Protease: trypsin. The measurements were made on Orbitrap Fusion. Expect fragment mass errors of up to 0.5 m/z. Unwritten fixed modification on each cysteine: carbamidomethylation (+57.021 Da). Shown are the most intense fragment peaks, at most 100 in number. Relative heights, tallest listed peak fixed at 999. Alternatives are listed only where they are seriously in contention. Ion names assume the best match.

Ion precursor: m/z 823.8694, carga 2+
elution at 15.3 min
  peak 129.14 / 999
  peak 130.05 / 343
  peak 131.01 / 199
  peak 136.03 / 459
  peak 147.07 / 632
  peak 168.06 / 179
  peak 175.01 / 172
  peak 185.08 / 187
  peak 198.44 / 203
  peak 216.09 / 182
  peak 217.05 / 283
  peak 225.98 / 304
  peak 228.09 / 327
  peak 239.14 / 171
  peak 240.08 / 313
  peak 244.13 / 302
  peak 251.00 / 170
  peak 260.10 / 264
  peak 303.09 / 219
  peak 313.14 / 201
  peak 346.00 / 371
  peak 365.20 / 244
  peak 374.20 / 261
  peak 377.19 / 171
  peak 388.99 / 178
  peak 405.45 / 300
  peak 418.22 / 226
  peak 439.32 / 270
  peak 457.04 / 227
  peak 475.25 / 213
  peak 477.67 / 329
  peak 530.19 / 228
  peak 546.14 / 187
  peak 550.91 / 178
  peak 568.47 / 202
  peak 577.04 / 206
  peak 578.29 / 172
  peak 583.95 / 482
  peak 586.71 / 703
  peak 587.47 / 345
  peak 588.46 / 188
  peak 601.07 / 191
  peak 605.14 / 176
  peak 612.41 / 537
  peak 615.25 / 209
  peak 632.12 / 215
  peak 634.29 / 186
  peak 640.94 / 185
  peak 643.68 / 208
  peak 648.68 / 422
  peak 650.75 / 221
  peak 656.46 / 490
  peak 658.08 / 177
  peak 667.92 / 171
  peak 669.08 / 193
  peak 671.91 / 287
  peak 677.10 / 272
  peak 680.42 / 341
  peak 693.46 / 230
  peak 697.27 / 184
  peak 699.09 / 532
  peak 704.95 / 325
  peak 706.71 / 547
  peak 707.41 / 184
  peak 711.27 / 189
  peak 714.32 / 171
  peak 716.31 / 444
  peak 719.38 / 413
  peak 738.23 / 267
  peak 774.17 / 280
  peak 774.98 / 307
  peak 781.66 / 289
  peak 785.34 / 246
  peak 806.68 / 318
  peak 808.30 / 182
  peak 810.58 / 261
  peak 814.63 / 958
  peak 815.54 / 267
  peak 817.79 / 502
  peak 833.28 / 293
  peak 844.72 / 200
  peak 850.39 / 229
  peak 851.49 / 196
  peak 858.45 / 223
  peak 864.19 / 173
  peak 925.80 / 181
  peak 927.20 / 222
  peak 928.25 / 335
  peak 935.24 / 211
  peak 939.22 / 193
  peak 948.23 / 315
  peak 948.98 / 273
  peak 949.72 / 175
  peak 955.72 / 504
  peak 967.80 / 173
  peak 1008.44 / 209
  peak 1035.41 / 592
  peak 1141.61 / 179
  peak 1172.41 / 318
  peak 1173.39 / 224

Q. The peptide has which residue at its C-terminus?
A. Residue: lysine (K).

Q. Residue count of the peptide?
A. The peptide is 14 residues long.

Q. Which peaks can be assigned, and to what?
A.
129.14  y1-H2O
147.07  y1
217.05  b2
260.10  y2
346.00  b3
457.04  b4-H2O
475.25  y4 or b4
586.71  y10++ or b10++
612.41  b5
699.09  b6
719.38  y6
814.63  p-H2O++
833.28  y7
928.25  b8
948.23  y8
1035.41  y9
1172.41  y10 or b10

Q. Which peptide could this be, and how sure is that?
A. SEEEHSDNMLNTIK (confidence 99%)

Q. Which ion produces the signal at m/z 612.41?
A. m/z 612.41 corresponds to b5, i.e. the first 5 residues (SEEEH), charge 1+.